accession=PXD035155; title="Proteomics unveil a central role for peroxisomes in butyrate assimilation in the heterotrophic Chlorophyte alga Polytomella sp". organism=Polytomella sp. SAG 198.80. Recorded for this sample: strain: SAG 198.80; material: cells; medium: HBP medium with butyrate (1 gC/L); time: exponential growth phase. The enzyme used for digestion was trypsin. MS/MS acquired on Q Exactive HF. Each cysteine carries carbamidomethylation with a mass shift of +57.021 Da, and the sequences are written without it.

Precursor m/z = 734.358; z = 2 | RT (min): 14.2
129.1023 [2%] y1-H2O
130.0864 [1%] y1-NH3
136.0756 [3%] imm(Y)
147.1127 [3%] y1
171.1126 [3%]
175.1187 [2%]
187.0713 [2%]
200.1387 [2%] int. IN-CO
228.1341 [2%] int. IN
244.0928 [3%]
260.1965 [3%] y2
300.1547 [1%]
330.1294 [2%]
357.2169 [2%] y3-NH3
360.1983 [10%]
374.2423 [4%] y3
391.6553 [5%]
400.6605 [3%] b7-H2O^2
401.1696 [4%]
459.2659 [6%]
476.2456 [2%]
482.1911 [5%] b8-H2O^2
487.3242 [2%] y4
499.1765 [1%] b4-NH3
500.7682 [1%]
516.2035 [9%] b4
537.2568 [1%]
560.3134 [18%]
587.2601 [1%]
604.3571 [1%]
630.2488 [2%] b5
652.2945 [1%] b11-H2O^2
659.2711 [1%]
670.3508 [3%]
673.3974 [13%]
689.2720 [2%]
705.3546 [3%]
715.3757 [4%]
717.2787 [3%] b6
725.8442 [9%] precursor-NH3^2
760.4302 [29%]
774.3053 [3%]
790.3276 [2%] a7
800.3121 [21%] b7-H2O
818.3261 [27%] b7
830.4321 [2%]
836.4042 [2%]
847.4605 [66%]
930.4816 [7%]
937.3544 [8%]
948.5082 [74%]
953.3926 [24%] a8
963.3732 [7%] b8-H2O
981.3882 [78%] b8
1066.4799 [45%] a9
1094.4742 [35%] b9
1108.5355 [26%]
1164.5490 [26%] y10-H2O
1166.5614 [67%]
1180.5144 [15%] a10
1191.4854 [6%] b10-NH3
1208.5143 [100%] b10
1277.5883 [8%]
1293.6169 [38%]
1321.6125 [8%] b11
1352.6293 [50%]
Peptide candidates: {"REDDNSTYINIK": 0.99}
PTMs: none; Elemental formula: C61H98N18O24; Calculated monoisotopic mass: 1466.7001 Da; Protein match: ATP phosphoribosyltransferase (PPAR00522_LOCUS22255, A0A7S0VXH2); Observed mass: 1466.701 Da; Order not fixed by the main ion series: R1-D4